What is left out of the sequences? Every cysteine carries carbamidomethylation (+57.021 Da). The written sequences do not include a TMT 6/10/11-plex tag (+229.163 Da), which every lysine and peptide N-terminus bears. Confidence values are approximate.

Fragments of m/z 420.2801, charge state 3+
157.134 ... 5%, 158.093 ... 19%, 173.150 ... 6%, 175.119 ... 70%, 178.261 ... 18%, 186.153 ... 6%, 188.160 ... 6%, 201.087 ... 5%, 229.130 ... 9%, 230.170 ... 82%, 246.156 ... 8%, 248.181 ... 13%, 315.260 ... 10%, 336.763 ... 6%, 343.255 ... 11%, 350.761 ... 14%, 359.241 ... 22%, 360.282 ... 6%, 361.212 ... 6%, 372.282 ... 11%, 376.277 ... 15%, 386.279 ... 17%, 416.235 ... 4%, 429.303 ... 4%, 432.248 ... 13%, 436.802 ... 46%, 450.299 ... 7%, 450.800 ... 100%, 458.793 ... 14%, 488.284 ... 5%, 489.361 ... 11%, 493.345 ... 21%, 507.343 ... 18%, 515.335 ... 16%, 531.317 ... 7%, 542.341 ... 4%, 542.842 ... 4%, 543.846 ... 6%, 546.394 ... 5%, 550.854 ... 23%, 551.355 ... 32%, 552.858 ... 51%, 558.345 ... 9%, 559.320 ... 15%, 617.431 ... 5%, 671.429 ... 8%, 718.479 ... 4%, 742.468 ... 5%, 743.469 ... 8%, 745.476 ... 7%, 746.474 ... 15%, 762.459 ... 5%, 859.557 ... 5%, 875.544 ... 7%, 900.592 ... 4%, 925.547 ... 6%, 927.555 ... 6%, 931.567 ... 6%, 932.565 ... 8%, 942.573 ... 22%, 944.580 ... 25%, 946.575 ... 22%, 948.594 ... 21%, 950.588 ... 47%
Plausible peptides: {"LKAEIAR": "70%", "LKAELAR": "30%"}
Mass alone cannot separate the I and L versions.
Peak labels (best match):
y1: 175.119
y2: 246.156
y3: 359.241
y4: 488.284
y5: 559.320
y6^2: 458.793
b1: 343.255
b2^2: 350.761
b3^2: 386.279
b4: 900.592
b4^2: 450.800
b5^2: 507.343
y1-NH3: 158.093
y2-NH3: 229.130
a1: 315.260
int(KAE): 558.345
int(KAEI): 671.429
whole tag: 230.170

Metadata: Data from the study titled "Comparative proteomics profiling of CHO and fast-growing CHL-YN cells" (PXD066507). The biological source of the sample is Cricetulus griseus. Sample details: tmt channels: CHO-K1-IgG cells, CHL-YN-IgG cells, lung tissue (triplicates); fraction: 24. The protein sample was treated with trypsin for digestion. The peptide ions were fragmented by HCD; the mass spectrometer was Orbitrap Fusion Lumos.